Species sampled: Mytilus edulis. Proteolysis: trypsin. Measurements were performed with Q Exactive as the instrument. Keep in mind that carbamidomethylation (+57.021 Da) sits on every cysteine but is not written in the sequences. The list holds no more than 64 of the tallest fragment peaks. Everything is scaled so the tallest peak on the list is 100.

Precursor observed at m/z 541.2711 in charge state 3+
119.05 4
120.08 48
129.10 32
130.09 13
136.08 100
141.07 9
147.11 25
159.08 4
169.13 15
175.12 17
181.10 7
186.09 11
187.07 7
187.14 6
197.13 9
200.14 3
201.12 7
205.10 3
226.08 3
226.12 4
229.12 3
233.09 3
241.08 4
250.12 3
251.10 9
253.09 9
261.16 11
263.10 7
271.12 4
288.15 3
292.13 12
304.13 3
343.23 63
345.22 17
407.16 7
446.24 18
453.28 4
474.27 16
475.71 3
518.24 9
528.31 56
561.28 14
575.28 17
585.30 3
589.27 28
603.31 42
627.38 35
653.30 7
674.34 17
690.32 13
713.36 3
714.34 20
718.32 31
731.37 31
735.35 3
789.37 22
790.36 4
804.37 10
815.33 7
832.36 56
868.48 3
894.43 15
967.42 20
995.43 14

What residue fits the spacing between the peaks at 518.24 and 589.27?
Observed difference: 71.03. Matching residue: alanine (A). Residue mass: 71.04.

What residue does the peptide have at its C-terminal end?
Residue: lysine (K).

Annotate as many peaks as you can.
147.11	y1 +K
343.23	y3 +PV
528.31	y5 +GQ
627.38	y6 +V
603.31	y11++
288.15	b2 +MR
518.24	b4 +ET
589.27	b5 +A
718.32	b6 +E
832.36	b7 +N
995.43	b8 +Y
129.10	y1-H2O
130.09	y1-NH3
453.28	y4-H2O
271.12	b2-NH3
815.33	b7-NH3
561.28	a5
690.32	a6
967.42	a8
169.13	internal PV-CO
186.09	internal GQ
197.13	internal PV
226.12	internal QP
136.08	immonium Y

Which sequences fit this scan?
MRETAENYVGQPVK
Estimated probability: 99%
Further peaks fit a co-eluting peptide: SGFDVEGQNK, charge 2, m/z 540.75; its peaks: y2 261.16, b3 292.13, b4 407.16, y4 446.24, y5 575.28, y6 674.34, y7 789.37